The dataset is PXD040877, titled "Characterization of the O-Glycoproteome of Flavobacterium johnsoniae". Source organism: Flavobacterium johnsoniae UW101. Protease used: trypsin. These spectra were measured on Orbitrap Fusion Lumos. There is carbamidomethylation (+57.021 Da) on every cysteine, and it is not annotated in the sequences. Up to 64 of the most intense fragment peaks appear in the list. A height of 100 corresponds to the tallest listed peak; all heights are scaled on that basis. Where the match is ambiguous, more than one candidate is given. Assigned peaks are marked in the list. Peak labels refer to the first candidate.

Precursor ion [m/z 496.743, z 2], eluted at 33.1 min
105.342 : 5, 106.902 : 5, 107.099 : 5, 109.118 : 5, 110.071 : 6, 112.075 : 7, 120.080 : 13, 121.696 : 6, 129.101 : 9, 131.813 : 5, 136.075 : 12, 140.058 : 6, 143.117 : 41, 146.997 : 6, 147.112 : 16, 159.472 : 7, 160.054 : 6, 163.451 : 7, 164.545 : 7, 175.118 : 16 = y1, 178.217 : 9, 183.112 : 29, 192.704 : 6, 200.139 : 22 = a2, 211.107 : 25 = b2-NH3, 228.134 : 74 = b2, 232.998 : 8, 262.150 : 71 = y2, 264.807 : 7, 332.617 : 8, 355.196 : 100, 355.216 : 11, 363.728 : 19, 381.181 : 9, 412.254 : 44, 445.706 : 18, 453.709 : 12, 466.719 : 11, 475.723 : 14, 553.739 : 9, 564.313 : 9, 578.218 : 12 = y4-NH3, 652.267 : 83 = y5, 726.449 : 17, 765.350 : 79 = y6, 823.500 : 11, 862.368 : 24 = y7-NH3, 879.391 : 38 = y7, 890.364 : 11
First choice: LNLGW(+31.99)DSR [probable]
Modified residues: dioxidation on W5 | Elemental formula: C42H65N13O15 | Backbone bonds with an ion: 5 of 7 | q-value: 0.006